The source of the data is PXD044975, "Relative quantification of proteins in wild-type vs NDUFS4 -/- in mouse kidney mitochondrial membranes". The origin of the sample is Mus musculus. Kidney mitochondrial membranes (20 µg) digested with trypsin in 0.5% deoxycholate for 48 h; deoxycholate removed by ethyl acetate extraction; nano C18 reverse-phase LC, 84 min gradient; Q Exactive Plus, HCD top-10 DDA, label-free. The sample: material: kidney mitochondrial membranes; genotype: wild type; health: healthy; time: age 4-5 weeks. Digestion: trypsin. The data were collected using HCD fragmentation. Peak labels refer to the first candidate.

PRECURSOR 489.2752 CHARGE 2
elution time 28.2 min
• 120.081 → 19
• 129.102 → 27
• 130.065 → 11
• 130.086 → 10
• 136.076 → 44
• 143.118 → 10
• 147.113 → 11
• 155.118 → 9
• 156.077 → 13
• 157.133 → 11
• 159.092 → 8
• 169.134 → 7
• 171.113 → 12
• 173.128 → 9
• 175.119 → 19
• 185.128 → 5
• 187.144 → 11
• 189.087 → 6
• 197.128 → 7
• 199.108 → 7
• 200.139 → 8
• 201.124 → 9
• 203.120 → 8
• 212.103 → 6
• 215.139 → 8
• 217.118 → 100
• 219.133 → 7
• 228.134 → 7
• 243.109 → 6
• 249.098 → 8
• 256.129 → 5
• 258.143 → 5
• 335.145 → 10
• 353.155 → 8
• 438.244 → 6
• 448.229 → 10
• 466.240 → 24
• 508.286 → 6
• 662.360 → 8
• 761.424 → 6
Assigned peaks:
217.118	y2 +PT
353.155	b4
466.240	b5 +I
662.360	b7 +PV
761.424	b8 +V
199.108	y2-H2O
335.145	b4-H2O
448.229	b5-H2O
438.244	a5
First choice: HGGTIPVVPT - 80%